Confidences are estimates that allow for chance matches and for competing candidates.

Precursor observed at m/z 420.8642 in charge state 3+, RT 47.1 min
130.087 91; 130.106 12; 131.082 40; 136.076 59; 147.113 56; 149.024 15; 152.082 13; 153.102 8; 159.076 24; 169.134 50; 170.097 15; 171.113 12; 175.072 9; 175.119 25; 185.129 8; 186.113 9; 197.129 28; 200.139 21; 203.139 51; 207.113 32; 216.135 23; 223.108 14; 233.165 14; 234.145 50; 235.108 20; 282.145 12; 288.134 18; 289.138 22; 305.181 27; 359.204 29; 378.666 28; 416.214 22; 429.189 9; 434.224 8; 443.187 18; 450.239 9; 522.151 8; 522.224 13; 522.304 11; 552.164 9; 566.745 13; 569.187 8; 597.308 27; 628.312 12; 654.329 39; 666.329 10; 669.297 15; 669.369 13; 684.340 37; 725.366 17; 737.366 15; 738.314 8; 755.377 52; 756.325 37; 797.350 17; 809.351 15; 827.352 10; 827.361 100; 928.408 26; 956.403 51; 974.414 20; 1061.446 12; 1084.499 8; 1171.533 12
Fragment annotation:
b8	827.36
y1-17	130.09
y1	147.11
b9	956.40
y2	234.15
a2	131.08
y3	305.18
a9	928.41
b2	159.08
y2-18	216.14
y4-18	416.21
b3-18	288.13
b8-18	809.35
y11-18	1171.53
y5-18	569.19
y10-18	1084.50
y4	434.22
What it could be:
* ASFLAAIDEASK and a calcium ion in place of two protons (+37.947 Da), position not fixed by the fragments (40%)
Observed mass: 1259.571 Da

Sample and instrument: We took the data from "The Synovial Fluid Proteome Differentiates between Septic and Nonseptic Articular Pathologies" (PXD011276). Sample: Equus caballus. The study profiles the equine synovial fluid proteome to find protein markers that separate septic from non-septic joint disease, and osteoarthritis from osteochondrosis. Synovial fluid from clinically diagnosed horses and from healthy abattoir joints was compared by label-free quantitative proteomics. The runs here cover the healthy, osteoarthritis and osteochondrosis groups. Experimental condition: material: synovial fluid; health: healthy; collection: post mortem, abattoir; extract: ProteoMiner low-abundance protein enrichment, on-bead tryptic digest. Protease: trypsin. Mass spectrometer used: Q Exactive.